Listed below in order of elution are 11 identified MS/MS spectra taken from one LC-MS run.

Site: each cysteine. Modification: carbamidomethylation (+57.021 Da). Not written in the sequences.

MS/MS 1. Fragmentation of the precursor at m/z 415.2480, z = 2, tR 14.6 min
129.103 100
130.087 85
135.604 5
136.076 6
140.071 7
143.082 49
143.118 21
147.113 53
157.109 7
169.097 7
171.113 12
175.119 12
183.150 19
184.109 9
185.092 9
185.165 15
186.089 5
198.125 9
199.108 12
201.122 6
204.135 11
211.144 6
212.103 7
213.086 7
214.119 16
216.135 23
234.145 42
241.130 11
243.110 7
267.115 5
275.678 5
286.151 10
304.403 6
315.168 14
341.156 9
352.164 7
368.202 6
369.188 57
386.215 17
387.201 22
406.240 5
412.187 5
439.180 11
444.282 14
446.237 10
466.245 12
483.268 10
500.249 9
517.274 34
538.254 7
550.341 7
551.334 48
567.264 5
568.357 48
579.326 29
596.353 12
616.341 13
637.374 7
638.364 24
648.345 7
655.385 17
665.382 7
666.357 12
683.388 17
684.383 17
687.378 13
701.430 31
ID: QTRPISK
Confidence in the match: 0.95
Not ruled out: none
Elemental formula: C35H64N12O11
Residues the ladder does not order: T2-R3
Peak labels: [(129.103, "y(1)-H2O"), (130.087, "y(1)-NH3"), (147.113, "y(1)"), (212.103, "b(2)-H2O"), (213.086, "b(2)-NH3"), (216.135, "y(2)-H2O"), (234.145, "y(2)"), (368.202, "b(3)-H2O"), (369.188, "b(3)-NH3"), (386.215, "b(3)"), (406.240, "parent-H2O++"), (444.282, "y(4)"), (466.245, "b(4)-NH3"), (483.268, "b(4)"), (568.357, "a(5)"), (579.326, "b(5)-NH3"), (596.353, "b(5)"), (655.385, "a(6)"), (666.357, "b(6)-NH3"), (683.388, "b(6)"), (701.430, "y(6)")]
Likely co-fragmented peptide: AAAVANQGK, 2+, precursor 415.23. Ions: b(2) 143.082, y(2) 204.135, b(3) 214.119, y(4) 446.237, y(5) 517.274, y(6) 616.341, y(7) 687.378

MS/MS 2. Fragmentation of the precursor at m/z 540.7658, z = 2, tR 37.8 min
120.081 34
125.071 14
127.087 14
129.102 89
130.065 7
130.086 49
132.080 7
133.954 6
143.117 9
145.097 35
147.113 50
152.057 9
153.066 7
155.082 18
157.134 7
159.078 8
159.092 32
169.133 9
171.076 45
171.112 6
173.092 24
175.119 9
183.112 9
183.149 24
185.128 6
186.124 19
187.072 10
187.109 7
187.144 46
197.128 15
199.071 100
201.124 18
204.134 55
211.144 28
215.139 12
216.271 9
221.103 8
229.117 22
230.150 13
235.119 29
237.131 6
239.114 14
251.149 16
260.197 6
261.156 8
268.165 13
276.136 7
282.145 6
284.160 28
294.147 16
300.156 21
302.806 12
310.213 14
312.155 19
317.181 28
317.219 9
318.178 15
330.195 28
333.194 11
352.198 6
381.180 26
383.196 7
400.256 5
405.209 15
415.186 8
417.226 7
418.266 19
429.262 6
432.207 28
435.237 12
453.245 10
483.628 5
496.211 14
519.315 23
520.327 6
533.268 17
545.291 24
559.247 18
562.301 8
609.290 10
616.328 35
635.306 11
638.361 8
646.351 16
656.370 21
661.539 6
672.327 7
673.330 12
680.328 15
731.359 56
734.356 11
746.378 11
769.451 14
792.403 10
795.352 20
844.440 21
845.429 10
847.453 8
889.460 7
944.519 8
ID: ATLDALDSM(ox)K
Confidence in the match: 0.99
Not ruled out: none
Elemental formula: C44H77N11O18S
Residues the ladder does not order: A1-T2
Peak labels: [(129.102, "y(1)-H2O"), (130.086, "y(1)-NH3"), (145.097, "a(2)"), (147.113, "y(1)"), (155.082, "b(2)-H2O"), (173.092, "b(2)"), (230.150, "y(2)-CH4SO"), (268.165, "b(3)-H2O"), (276.136, "y(2)-H2O"), (294.147, "y(2)"), (317.181, "y(3)-CH4SO"), (381.180, "y(3)"), (383.196, "b(4)-H2O"), (432.207, "y(4)-CH4SO"), (496.211, "y(4)"), (545.291, "y(5)-CH4SO"), (609.290, "y(5)"), (616.328, "y(6)-CH4SO"), (680.328, "y(6)"), (731.359, "y(7)-CH4SO"), (795.352, "y(7)"), (844.440, "y(8)-CH4SO")]

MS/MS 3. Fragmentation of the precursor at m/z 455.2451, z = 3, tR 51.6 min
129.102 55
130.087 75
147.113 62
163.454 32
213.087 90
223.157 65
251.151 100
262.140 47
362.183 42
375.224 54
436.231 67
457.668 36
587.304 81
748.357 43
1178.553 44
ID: GQIHIVEPDLDK
Confidence in the match: 0.90
Not ruled out: none
Elemental formula: C60H98N16O20
Residues the ladder does not order: G1-H4, I5-E7, P8-D9
Peak labels: [(129.102, "y(1)-H2O"), (130.087, "y(1)-NH3"), (147.113, "y(1)"), (213.087, "internal PD"), (223.157, "internal IH-CO"), (251.151, "internal IH"), (262.140, "y(2)"), (375.224, "y(3)"), (436.231, "b(4)"), (587.304, "y(5)")]

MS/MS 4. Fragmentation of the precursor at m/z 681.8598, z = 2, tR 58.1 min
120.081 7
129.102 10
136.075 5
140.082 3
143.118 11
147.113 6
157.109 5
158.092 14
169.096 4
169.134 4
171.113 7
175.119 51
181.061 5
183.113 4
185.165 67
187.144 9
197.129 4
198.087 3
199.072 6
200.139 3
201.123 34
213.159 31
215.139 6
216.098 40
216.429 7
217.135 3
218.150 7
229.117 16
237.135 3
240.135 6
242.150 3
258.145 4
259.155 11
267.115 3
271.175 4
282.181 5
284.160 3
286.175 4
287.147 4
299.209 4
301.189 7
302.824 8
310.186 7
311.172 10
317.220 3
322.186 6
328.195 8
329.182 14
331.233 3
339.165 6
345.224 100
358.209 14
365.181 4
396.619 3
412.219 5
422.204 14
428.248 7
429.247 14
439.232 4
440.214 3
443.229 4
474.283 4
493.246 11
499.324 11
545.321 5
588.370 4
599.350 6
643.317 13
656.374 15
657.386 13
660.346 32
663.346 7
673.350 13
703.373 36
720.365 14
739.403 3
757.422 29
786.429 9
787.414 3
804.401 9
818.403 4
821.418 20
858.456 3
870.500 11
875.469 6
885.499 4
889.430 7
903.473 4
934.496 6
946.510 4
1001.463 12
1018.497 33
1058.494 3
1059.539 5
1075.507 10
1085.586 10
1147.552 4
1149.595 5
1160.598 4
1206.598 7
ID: RFGIADGSVDGLR
Confidence in the match: 0.99
Not ruled out: none
Elemental formula: C58H95N19O19
Residues the ladder does not order: G3-I4, G7-S8
Peak labels: [(120.081, "F immonium"), (157.109, "y(1)-H2O"), (158.092, "y(1)-NH3"), (175.119, "y(1)"), (242.150, "internal GIA"), (271.175, "y(2)-NH3"), (287.147, "b(2)-NH3"), (328.195, "y(3)-NH3"), (345.224, "y(3)"), (443.229, "y(4)-NH3"), (474.283, "b(4)"), (493.246, "y(10)-NH3++"), (545.321, "b(5)"), (643.317, "b(6)-NH3"), (660.346, "b(6)"), (673.350, "parent-NH3++"), (703.373, "y(7)"), (804.401, "b(8)"), (818.403, "y(8)"), (875.469, "a(9)"), (889.430, "y(9)"), (903.473, "b(9)"), (1001.463, "b(10)-NH3"), (1018.497, "b(10)"), (1058.494, "b(11)-NH3"), (1059.539, "y(11)"), (1075.507, "b(11)"), (1206.598, "y(12)")]

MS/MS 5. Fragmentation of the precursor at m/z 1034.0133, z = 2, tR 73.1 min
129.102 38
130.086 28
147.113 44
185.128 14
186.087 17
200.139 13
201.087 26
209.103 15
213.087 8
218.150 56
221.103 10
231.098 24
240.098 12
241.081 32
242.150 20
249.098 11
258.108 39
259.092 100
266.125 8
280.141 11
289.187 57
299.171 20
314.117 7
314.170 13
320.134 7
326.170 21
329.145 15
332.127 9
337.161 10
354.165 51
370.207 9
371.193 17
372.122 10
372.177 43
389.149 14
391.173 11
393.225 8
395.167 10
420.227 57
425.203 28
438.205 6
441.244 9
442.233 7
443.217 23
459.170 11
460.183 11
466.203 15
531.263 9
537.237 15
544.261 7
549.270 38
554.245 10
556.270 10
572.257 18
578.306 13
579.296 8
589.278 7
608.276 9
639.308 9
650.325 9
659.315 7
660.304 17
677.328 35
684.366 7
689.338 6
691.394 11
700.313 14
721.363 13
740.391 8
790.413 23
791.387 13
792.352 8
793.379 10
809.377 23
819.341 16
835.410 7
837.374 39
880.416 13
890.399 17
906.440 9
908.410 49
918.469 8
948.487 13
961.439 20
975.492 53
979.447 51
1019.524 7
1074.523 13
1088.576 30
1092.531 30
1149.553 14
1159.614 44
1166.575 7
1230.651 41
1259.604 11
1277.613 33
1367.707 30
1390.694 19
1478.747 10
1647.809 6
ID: EEIAEQHAALGQIQEMAAK
Confidence in the match: 0.99
Not ruled out: none
Elemental formula: C87H143N25O31S
Residues the ladder does not order: none
Peak labels: [(129.102, "y(1)-H2O"), (130.086, "y(1)-NH3"), (147.113, "y(1)"), (185.128, "internal IA"), (186.087, "internal GQ"), (200.139, "y(2)-H2O"), (201.087, "internal AE"), (209.103, "internal HA"), (218.150, "y(2)"), (231.098, "a(2)"), (240.098, "internal EQ-H2O"), (241.081, "b(2)-H2O"), (242.150, "internal QI"), (258.108, "internal EQ"), (259.092, "b(2)"), (266.125, "internal QH"), (280.141, "internal HAA"), (289.187, "y(3)"), (299.171, "internal LGQ"), (314.117, "internal EMA-H2O"), (314.170, "internal EIA"), (329.145, "internal AEQ"), (332.127, "internal EMA"), (337.161, "internal QHA"), (354.165, "b(3)-H2O"), (370.207, "internal QIQ"), (371.193, "internal IQE"), (372.177, "b(3)"), (389.149, "internal QEM"), (393.225, "internal HAAL"), (395.167, "internal EQH"), (420.227, "y(4)"), (425.203, "b(4)-H2O"), (442.233, "internal IAEQ"), (443.217, "b(4)"), (460.183, "internal QEMA"), (466.203, "internal AEQH"), (531.263, "y(5)-H2O"), (544.261, "a(5)"), (549.270, "y(5)"), (554.245, "b(5)-H2O"), (572.257, "b(5)"), (639.308, "b(12)++"), (659.315, "y(6)-H2O"), (660.304, "y(6)-NH3"), (677.328, "y(6)"), (700.313, "b(6)"), (790.413, "y(7)"), (809.377, "a(7)"), (837.374, "b(7)"), (880.416, "a(8)"), (890.399, "b(8)-H2O"), (908.410, "b(8)"), (918.469, "y(8)"), (961.439, "b(9)-H2O"), (975.492, "y(9)"), (979.447, "b(9)"), (1074.523, "b(10)-H2O"), (1088.576, "y(10)"), (1092.531, "b(10)"), (1149.553, "b(11)"), (1159.614, "y(11)"), (1230.651, "y(12)"), (1259.604, "b(12)-H2O"), (1277.613, "b(12)"), (1367.707, "y(13)"), (1390.694, "b(13)"), (1478.747, "y(14)-NH3"), (1647.809, "b(15)")]

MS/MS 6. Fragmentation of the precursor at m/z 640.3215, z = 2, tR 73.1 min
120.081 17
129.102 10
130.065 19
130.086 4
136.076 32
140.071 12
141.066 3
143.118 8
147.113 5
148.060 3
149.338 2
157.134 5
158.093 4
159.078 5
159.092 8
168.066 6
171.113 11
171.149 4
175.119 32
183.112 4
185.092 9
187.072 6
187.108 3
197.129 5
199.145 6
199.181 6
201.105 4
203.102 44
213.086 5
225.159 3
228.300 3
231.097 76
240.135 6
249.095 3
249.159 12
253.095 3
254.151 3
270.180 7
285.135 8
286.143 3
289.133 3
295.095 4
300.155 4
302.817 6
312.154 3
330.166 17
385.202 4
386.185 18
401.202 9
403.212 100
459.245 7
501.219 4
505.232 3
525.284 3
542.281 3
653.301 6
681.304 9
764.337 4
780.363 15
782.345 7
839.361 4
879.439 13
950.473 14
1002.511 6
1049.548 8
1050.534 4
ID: TEVAVVYDPMR
Confidence in the match: 0.99
Not ruled out: none
Elemental formula: C56H90N14O18S
Residues the ladder does not order: T1-E2, Y7-D8, P9-M10
Peak labels: [(136.076, "Y immonium"), (143.118, "internal VA-CO"), (158.093, "y(1)-NH3"), (171.113, "internal VA"), (171.149, "internal VV-CO"), (175.119, "y(1)"), (199.145, "internal VV"), (203.102, "a(2)"), (213.086, "b(2)-H2O"), (231.097, "b(2)"), (270.180, "internal VAV"), (289.133, "y(2)-NH3"), (300.155, "internal EVA"), (312.154, "b(3)-H2O"), (330.166, "b(3)"), (385.202, "y(3)-H2O"), (386.185, "y(3)-NH3"), (401.202, "b(4)"), (403.212, "y(3)"), (501.219, "y(4)-NH3"), (681.304, "y(5)"), (780.363, "y(6)"), (879.439, "y(7)"), (950.473, "y(8)"), (1049.548, "y(9)")]

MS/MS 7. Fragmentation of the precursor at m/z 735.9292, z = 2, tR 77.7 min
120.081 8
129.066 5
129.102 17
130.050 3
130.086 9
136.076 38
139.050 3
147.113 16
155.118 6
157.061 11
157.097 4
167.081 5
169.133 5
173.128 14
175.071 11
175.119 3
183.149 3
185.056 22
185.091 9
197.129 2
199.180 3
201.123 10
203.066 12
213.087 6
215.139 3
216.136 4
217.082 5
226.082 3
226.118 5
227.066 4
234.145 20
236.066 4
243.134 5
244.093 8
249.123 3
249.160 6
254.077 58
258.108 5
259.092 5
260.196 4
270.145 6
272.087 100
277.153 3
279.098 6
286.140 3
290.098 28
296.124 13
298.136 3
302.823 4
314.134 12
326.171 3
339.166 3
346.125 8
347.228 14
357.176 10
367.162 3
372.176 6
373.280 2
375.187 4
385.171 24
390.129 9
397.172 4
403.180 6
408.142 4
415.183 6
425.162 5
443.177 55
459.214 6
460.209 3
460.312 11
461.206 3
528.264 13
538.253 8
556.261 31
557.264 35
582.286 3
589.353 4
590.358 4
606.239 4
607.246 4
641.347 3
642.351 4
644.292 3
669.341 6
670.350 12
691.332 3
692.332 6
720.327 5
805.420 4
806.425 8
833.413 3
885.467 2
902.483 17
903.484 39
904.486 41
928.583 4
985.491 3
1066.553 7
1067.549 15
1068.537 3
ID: EGIDKGIANSILIK
Confidence in the match: 0.90
Not ruled out: none
Elemental formula: C65H115N17O21
Residues the ladder does not order: E1-D4, G6-S10
Peak labels: [(129.102, "y(1)-H2O"), (130.086, "y(1)-NH3"), (147.113, "y(1)"), (260.196, "y(2)"), (373.280, "y(3)"), (397.172, "b(4)-H2O"), (415.183, "b(4)"), (582.286, "b(6)-H2O"), (928.583, "y(9)"), (985.491, "b(10)")]
Likely co-fragmented peptide: DSSLYPSEEIISK, 2+, precursor 734.36. Ions: b(2) 203.066, y(2) 234.145, b(3) 290.098, y(3) 347.228, b(4) 403.180, y(4) 460.312, y(5) 589.353, y(8) 902.483

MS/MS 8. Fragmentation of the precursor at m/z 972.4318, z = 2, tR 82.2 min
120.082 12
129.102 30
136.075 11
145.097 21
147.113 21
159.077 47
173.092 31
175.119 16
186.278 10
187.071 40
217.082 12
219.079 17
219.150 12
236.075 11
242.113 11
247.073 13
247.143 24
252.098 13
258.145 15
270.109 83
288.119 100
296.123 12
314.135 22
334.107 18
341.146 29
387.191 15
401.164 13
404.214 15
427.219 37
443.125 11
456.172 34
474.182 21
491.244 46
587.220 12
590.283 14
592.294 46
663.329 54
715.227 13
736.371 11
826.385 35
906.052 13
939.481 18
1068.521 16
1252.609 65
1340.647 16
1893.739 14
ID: DATADMSPSELYATSQEK
Confidence in the match: 0.99
Not ruled out: none
Elemental formula: C80H126N20O34S
Residues the ladder does not order: D1-A2, A4-D5, M6-S7, P8-S9, Q16-E17
Peak labels: [(129.102, "y(1)-H2O"), (136.075, "Y immonium"), (145.097, "internal AT-CO"), (147.113, "y(1)"), (159.077, "a(2)"), (173.092, "internal AT"), (187.071, "b(2)"), (217.082, "internal SE"), (219.079, "internal MS"), (247.073, "internal DM"), (258.145, "y(2)-H2O"), (270.109, "b(3)-H2O"), (288.119, "b(3)"), (296.123, "internal PSE-H2O"), (314.135, "internal PSE"), (334.107, "internal DMS"), (341.146, "b(4)-H2O"), (387.191, "y(3)-NH3"), (401.164, "internal SPSE"), (404.214, "y(3)"), (427.219, "internal PSEL"), (456.172, "b(5)-H2O"), (474.182, "b(5)"), (491.244, "y(4)"), (587.220, "b(6)-H2O"), (590.283, "internal PSELY"), (592.294, "y(5)"), (663.329, "y(6)"), (826.385, "y(7)"), (939.481, "y(8)"), (1068.521, "y(9)"), (1252.609, "y(11)")]

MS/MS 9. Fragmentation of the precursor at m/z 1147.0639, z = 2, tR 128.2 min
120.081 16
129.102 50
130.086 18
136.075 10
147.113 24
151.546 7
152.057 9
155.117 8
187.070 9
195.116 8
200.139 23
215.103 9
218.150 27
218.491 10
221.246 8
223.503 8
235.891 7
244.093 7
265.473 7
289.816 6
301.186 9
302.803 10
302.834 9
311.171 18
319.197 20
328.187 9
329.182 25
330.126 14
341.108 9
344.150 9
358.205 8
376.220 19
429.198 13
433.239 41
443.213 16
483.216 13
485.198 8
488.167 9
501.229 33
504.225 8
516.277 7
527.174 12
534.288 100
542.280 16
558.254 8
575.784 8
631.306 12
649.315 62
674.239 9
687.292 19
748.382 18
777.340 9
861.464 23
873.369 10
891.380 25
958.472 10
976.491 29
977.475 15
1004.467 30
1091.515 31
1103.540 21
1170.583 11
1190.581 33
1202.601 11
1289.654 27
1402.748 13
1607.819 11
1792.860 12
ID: KAEGDGEGFIVVDDLVDTGGTAK
Confidence in the match: 0.99
Not ruled out: none
Elemental formula: C98H157N25O38
Residues the ladder does not order: K1-A2, G4-D5, G8-F9
Peak labels: [(120.081, "F immonium"), (129.102, "y(1)-H2O"), (130.086, "y(1)-NH3"), (147.113, "y(1)"), (187.070, "internal EG"), (200.139, "b(2)"), (215.103, "internal VD"), (218.150, "y(2)"), (244.093, "internal GEG"), (301.186, "a(3)"), (311.171, "b(3)-H2O"), (319.197, "y(3)"), (328.187, "internal DLV"), (329.182, "b(3)"), (330.126, "internal VDD"), (358.205, "y(4)-H2O"), (376.220, "y(4)"), (429.198, "internal VVDD"), (433.239, "y(5)"), (443.213, "internal VDDL"), (483.216, "b(5)-H2O"), (501.229, "b(5)"), (516.277, "y(6)-H2O"), (534.288, "y(6)"), (558.254, "b(6)"), (631.306, "y(7)-H2O"), (649.315, "y(7)"), (687.292, "b(7)"), (748.382, "y(8)"), (861.464, "y(9)"), (873.369, "b(9)-H2O"), (891.380, "b(9)"), (958.472, "y(10)-H2O"), (976.491, "y(10)"), (1004.467, "b(10)"), (1091.515, "y(11)"), (1103.540, "b(11)"), (1190.581, "y(12)"), (1202.601, "b(12)"), (1289.654, "y(13)"), (1402.748, "y(14)")]

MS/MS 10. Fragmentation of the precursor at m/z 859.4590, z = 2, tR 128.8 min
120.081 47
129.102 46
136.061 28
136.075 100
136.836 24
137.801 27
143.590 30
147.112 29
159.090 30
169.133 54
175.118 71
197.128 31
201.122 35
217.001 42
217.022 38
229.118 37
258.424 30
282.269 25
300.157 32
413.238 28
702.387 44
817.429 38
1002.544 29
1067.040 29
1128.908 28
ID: EVALELFVDKGNLDR
Confidence in the match: 0.90
Not ruled out: none
Elemental formula: C76H124N20O25
Residues the ladder does not order: E1-V2, E5-D9, K10-D14
Peak labels: [(120.081, "F immonium"), (175.118, "y(1)"), (201.122, "a(2)"), (229.118, "b(2)"), (300.157, "b(3)"), (413.238, "b(4)"), (702.387, "y(6)")]

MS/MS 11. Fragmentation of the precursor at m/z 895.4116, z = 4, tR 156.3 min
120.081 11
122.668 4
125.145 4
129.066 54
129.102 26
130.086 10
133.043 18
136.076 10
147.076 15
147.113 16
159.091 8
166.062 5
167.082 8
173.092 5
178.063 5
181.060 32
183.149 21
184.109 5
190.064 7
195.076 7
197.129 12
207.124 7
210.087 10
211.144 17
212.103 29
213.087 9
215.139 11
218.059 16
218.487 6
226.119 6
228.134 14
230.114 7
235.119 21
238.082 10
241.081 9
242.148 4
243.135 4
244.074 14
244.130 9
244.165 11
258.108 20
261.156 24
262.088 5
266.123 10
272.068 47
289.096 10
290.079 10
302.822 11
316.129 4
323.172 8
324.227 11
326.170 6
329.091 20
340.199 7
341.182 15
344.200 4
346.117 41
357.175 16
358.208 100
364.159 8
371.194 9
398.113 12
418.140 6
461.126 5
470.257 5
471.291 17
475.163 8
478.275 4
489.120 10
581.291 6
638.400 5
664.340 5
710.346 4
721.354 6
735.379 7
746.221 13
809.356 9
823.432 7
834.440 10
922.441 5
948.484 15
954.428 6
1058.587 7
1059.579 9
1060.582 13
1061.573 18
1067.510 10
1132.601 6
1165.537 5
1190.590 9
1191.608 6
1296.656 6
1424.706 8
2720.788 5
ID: ECGCQEILNEIHQVWEEPHEINFSELPNK
Confidence in the match: 0.90
Not ruled out: none
Elemental formula: C155H232N42O52S2
Residues the ladder does not order: E1-C2, G3-E17, F23-E25
Peak labels: [(120.081, "F immonium"), (129.102, "y(1)-H2O"), (130.086, "y(1)-NH3"), (133.043, "C(cam) immonium"), (147.113, "y(1)"), (159.091, "W immonium"), (244.130, "y(2)-NH3"), (261.156, "y(2)"), (262.088, "a(2)"), (272.068, "b(2)-H2O"), (290.079, "b(2)"), (329.091, "b(3)-H2O"), (340.199, "y(3)-H2O"), (341.182, "y(3)-NH3"), (346.117, "internal GCQ"), (357.175, "internal LNE"), (358.208, "y(3)"), (364.159, "internal EPH"), (371.194, "internal QEI"), (418.140, "internal CQE"), (471.291, "y(4)"), (475.163, "internal GCQE"), (478.275, "internal IHQV"), (489.120, "b(4)-H2O"), (664.340, "y(11)++"), (746.221, "b(6)-H2O"), (834.440, "y(7)"), (948.484, "y(8)"), (1061.573, "y(9)"), (1190.590, "y(10)"), (1424.706, "y(12)")]

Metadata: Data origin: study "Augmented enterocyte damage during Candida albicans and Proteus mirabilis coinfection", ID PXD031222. The study covers Candida albicans and Proteus mirabilis HI4320. Digestion protease: trypsin. Measurements were performed with Q Exactive HF as the instrument.